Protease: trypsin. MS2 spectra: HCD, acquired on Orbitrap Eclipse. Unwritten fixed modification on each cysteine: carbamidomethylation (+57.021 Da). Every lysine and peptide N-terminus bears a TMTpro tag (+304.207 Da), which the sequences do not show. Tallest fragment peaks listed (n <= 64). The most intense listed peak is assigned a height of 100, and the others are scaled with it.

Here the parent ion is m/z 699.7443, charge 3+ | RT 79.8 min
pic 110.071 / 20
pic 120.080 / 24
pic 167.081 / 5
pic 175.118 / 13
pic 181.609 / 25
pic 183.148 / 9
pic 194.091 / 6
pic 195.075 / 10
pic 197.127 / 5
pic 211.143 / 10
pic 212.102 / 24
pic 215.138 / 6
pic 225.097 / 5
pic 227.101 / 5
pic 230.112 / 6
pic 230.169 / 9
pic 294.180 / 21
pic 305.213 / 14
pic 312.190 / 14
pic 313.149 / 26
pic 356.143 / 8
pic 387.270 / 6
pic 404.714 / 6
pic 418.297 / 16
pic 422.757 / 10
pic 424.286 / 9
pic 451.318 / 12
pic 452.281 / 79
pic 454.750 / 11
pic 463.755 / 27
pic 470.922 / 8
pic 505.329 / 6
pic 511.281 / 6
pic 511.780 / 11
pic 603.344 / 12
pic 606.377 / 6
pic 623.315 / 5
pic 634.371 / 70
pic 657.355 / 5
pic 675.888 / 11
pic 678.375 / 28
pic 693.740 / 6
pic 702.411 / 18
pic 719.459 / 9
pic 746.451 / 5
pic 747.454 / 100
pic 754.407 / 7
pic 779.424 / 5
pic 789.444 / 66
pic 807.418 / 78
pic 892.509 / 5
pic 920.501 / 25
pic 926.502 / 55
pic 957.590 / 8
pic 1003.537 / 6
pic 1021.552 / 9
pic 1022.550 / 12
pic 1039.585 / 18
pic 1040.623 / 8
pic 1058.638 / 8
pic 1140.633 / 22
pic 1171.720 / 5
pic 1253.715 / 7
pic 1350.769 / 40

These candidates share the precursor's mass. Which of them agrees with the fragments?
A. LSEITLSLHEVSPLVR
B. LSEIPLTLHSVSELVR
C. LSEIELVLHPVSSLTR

Pick B, LSEIPLTLHSVSELVR. Ion matches (b and y): 8 for A, 19 for B and 7 for C.

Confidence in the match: 99%
Matched peaks:
  110.071 imm H
  175.118 y1
  183.148 IP-28 internal
  197.127 LT-18 internal
  211.143 IP internal
  215.138 LT internal
  225.097 HS internal
  294.180 PLT-18 internal
  305.213 whole tag
  312.190 PLT internal
  387.270 y3
  418.297 b1
  454.750 y8-18^2
  463.755 y8^2
  505.329 b2
  511.780 y9-17^2
  603.344 y5
  606.377 a3
  634.371 b3
  675.888 y12^2
  693.740 p-18^3
  702.411 y6
  719.459 a4
  747.454 b4
  789.444 y7
  926.502 y8
  957.590 b6
  1022.550 y9-17
  1039.585 y9
  1040.623 b7-18
  1058.638 b7
  1140.633 y10
  1171.720 b8
  1253.715 y11
  1350.769 y12